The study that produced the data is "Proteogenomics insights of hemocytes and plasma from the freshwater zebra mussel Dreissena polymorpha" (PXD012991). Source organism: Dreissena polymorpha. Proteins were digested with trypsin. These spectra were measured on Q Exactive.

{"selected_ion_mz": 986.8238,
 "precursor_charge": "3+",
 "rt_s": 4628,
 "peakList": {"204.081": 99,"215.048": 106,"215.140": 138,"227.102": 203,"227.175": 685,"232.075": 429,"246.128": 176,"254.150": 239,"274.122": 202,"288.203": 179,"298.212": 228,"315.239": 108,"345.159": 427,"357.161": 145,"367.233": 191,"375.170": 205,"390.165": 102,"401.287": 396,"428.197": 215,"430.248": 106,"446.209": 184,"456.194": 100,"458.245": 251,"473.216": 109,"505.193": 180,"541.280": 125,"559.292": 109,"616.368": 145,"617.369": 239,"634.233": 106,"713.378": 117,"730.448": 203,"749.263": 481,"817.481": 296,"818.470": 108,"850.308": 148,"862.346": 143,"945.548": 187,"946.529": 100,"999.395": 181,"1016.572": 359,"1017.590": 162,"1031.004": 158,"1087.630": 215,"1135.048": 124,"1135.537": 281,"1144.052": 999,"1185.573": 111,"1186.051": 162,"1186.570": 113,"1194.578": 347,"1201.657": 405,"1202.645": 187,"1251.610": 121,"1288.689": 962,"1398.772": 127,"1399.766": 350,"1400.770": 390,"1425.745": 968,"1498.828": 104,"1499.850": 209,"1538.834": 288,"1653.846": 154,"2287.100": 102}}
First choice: LIAC[Carbamidomethyl]LTPEYDEDIHSNAAQSLTDIIR (near certain)
Mods: carbamidomethylation on C4
Mass error: +1.9 ppm
Bonds covered: 19 of 25
Source protein: Uncharacterized protein (DPMN_013025, A0A9D4N4K7)
Location: 195-220
Taxon: Dreissena polymorpha
Precursor neutral mass: 2957.450 Da
Fragment annotation: AC[Carbamidomethyl]-CO internal (204.081); LT internal (215.140); PE internal (227.102); b2 (227.175); AC[Carbamidomethyl] internal (232.075); C[Carbamidomethyl]L-CO internal (246.128); C[Carbamidomethyl]L internal (274.122); y2 (288.203); b3 (298.212); IAC[Carbamidomethyl] internal (345.159); C[Carbamidomethyl]LT-H2O internal (357.161); C[Carbamidomethyl]LT internal (375.170); PEY internal (390.165); y3 (401.287); a4 (430.248); AC[Carbamidomethyl]LT internal (446.209); b4 (458.245); PEYD internal (505.193); y5 (617.369); PEYDE internal (634.233); y13++ (713.378); y6 (730.448); PEYDED internal (749.263); y7 (817.481); y8 (945.548); y9 (1016.572); y18++ (1031.004); y10 (1087.630); y20-H2O++ (1135.048); y20-NH3++ (1135.537); y20++ (1144.052); y21-H2O++ (1185.573); y21-NH3++ (1186.051); y21++ (1194.578); y11 (1201.657); y12 (1288.689); y13 (1425.745); y14 (1538.834); y15 (1653.846); y20 (2287.100)